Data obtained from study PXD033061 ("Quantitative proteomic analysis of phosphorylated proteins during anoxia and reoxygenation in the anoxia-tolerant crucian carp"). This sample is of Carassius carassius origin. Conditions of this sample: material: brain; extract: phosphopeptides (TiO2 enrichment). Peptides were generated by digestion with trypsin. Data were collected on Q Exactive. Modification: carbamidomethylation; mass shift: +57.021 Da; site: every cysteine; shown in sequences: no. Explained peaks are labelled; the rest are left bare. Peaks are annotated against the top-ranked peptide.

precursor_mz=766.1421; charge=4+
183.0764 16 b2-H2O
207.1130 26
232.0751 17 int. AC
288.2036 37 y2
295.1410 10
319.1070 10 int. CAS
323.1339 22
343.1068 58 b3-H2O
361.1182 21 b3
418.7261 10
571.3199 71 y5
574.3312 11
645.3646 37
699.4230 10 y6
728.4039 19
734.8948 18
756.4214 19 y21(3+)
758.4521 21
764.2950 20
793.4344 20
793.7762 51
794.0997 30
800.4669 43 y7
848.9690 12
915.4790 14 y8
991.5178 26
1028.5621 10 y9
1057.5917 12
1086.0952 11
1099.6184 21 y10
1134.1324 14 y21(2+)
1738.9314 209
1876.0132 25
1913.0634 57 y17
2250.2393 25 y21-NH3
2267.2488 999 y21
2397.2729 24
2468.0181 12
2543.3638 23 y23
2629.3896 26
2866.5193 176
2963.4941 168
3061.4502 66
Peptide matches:
  EACASFEPGSIQYRPVGIALDTKGPEIR, 90%
Calculated mass: 3060.5339 Da; Error: +1.8 ppm; Explained intensity: 58%; Bond coverage: 11 of 27